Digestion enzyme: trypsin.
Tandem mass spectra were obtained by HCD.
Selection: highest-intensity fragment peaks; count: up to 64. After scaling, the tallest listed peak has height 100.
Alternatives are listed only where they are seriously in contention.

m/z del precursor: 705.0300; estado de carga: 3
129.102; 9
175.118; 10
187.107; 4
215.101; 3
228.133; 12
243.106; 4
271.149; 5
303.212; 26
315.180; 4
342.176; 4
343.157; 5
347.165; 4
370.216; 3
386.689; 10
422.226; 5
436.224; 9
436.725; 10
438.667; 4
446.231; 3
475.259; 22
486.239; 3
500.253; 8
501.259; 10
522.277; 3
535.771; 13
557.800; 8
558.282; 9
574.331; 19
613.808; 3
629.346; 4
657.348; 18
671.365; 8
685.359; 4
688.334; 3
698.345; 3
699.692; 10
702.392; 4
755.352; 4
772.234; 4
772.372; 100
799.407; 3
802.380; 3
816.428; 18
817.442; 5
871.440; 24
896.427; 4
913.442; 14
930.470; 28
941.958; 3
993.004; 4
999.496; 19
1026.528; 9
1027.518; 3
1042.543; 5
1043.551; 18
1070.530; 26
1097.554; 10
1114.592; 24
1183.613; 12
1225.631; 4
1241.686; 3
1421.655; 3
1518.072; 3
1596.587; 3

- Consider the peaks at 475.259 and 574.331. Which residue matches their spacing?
  Peak-to-peak difference 99.072; matches valine (V), residue mass 99.068.

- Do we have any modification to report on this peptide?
  None.

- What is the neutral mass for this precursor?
  2112.068 Da = 3 × (m/z − 1.00728).

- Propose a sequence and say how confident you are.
  NRVMGVDVQALNNQVGDRK
Confidence in the match: 95%
Not ruled out: nothing close

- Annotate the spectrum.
  303.212 y2+
475.259 y4+
574.331 y5+
702.392 y6+
816.428 y7+
930.470 y8+
1043.551 y9+
522.277 y9++
1114.592 y10+
557.800 y10++
671.365 y12++
271.149 b2+
370.216 b3+
501.259 b4+
558.282 b5+
657.348 b6+
772.372 b7+
386.689 b7++
871.440 b8+
436.224 b8++
999.496 b9+
500.253 b9++
1070.530 b10+
535.771 b10++
1183.613 b11+
129.102 y1-H2O+
685.359 y6-NH3+
799.407 y7-NH3+
913.442 y8-NH3+
1026.528 y9-NH3+
1097.554 y10-NH3+
1225.631 y11-NH3+
755.352 b7-NH3+
1042.543 a10+
187.107 internal-VD-CO
215.101 internal-VD
228.133 internal-VQ
243.106 internal-NQ
342.176 internal-LNN
343.157 internal-DVQ

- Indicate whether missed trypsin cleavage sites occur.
  The number of missed sites is 2: after R2 and R18.

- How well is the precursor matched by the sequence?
  The deviation from the calculated m/z of 705.0359 is -8.3 ppm.